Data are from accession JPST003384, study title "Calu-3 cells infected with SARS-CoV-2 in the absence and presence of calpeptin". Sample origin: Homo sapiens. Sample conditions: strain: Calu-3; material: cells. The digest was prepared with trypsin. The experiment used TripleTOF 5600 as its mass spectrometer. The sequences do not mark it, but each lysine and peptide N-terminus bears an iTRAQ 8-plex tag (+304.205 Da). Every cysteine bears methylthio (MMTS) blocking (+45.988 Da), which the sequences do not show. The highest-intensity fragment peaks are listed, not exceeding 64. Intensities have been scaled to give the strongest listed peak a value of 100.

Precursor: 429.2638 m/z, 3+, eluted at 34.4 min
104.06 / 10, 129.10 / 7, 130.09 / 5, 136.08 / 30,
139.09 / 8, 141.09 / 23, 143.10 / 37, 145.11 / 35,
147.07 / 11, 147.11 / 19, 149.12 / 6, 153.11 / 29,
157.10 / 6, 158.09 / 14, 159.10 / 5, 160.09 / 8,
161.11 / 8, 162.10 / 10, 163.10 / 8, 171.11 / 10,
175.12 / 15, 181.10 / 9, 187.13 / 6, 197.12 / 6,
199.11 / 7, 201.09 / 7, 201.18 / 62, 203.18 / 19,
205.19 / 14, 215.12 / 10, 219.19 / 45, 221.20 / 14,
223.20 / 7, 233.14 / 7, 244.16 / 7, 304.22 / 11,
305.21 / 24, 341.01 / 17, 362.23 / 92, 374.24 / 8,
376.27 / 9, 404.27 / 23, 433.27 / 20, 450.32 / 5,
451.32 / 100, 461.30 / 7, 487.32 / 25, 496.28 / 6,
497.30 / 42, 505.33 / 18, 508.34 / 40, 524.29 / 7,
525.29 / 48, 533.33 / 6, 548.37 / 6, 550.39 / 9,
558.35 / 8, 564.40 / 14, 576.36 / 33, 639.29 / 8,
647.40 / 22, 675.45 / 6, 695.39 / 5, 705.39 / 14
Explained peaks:
  451.32 y1
  508.34 y2
  404.27 b1
  505.33 b2
  576.36 b3
  647.40 b4
  487.32 b2-H2O
  558.35 b3-H2O
  548.37 a3
  104.06 immonium M
  305.21 tag ion
Rank 1: VTAAMGK - 99%
Modifications: only the fixed ones
Calculated mass: 1284.7685 Da
Mass error: +0.8 ppm
Explained intensity: 27%
Source protein: Large ribosomal subunit protein eL27 (RPL27, P61353)
Location: 53-59
Protein's organism: Homo sapiens
Measured neutral mass: 1284.770 Da